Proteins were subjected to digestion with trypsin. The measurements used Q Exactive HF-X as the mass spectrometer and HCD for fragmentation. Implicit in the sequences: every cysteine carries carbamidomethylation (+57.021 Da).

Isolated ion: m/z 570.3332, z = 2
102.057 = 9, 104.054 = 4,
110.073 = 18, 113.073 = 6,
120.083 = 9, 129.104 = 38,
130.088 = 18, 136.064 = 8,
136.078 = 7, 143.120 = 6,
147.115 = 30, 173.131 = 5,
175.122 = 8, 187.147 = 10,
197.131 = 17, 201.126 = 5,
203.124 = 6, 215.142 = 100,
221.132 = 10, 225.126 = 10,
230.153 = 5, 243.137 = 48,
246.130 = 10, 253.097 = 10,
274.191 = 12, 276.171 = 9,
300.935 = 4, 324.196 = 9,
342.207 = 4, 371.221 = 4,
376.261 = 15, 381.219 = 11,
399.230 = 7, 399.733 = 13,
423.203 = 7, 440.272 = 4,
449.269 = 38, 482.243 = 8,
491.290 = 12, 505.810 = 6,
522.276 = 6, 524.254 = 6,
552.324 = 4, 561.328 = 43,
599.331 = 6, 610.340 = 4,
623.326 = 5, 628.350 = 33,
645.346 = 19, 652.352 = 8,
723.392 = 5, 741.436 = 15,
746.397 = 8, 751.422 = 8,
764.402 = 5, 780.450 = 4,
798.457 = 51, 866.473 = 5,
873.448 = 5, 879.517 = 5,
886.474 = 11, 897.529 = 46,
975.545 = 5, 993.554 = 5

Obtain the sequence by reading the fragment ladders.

In neutral form, the 2+ precursor at m/z 570.3332 has a mass of 1138.652 Da.

y fragments, read from the C-terminus, starting with one water and one proton (19.018):
y1 147.115: +128.097 = K
y3 376.261: +229.146 = tentatively K + T, order unknown
y4 491.290: +115.029 = D
y5 628.350: +137.060 = H
y6 741.436: +113.086 = L/I
y7 798.457: +57.021 = G
y8 897.529: +99.072 = V
Gap between the last y ion and the whole peptide (MH+): 242.13 = tentatively E + L/I, or K + N, order unknown

Series: b; read from: N-terminus; start: a proton (1.007):
b2 243.137: +242.130 = tentatively E + L/I, or K + N, order unknown
b3 342.207: +99.070 = V
b4 399.230: +57.023 = G
b 764.402: +365.172 = a gap (residues unknown)
b 993.554: +229.152 = tentatively K + T, order unknown
Mass difference, last b ion to MH+ minus H2O: 128.09 = K

Partial sequence: <242.130>VGLHD<229.152>K. Any L could be I.

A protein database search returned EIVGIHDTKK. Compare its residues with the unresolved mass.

- EI: calculated 242.127, observed 242.130
- TK: calculated 229.143, observed 229.152
Peptide mass: 1138.635 Da (calculated).

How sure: firm, 99%
Fragment annotation: 102.057 a1 | 110.073 imm H | 129.104 y1-H2O | 130.088 y1-NH3 | 147.115 y1 | 215.142 a2 | 225.126 b2-H2O | 230.153 internal-TK | 243.137 b2 | 253.097 internal-HD | 324.196 b3-H2O | 342.207 b3 | 371.221 y6++ | 376.261 y3 | 381.219 b4-H2O | 399.230 b4 | 399.733 y7++ | 423.203 internal-GIHD | 449.269 y8++ | 482.243 internal-HDTK | 491.290 y4 | 505.810 y9++ | 561.328 p-H2O++ | 610.340 y5-H2O | 628.350 y5 | 741.436 y6 | 746.397 b7-H2O | 764.402 b7 | 780.450 y7-H2O | 798.457 y7 | 879.517 y8-H2O | 897.529 y8 | 975.545 b9-H2O | 993.554 b9